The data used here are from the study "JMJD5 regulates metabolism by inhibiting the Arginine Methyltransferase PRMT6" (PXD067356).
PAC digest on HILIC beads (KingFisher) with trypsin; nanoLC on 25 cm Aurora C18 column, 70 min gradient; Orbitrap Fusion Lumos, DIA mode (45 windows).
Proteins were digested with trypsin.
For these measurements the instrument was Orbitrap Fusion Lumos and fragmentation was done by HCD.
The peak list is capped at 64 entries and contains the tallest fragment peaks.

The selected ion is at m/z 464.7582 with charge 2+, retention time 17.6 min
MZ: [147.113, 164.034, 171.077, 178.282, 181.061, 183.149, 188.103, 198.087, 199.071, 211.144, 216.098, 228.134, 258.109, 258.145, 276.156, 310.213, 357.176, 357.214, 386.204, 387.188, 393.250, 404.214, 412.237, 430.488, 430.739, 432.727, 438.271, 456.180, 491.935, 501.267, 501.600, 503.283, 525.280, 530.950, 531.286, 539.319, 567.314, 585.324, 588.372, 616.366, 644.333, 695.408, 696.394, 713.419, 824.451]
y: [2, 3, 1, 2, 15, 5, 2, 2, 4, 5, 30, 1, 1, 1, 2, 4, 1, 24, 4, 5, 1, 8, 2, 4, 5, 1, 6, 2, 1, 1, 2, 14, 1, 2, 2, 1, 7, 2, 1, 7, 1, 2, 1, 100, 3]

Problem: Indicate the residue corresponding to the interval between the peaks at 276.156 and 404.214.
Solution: The observed gap, 128.058, agrees with the residue mass of glutamine (Q), 128.059.

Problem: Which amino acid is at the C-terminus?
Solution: Lysine (K)

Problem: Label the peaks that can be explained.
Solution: y_1 +K 147.113, y_2 +E 276.156, y_3 +Q 404.214, y_4 +V 503.283, y_5 +L 616.366, y_6 +P 713.419, y_6++ 357.214, b_2 +SQ 216.098, y_2-H2O 258.145, y_3-H2O 386.204, y_3-NH3 387.188, y_6-H2O 695.408, y_6-NH3 696.394, y_7-NH3 824.451, y_7-H2O++ 412.237, b_2-H2O 198.087, b_2-NH3 199.071, a_2 188.103, int. PL-CO 183.149, int. PL 211.144, int. VQ 228.134, int. QE 258.109, int. PLV 310.213, int. VQE 357.176, int. QPLV 438.271, int. PLVQE 567.314

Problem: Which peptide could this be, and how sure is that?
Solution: SQPLVQEK (confident, 99%)

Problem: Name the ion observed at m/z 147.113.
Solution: That's y_1 at m/z 147.113, in other words the last residue (K), charge 1+.

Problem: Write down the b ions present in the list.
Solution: b2.

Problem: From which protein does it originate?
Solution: WASH complex subunit 2A (WASHC2A, Q641Q2, Homo sapiens), residues 893 to 900 (shared; other genes: 1).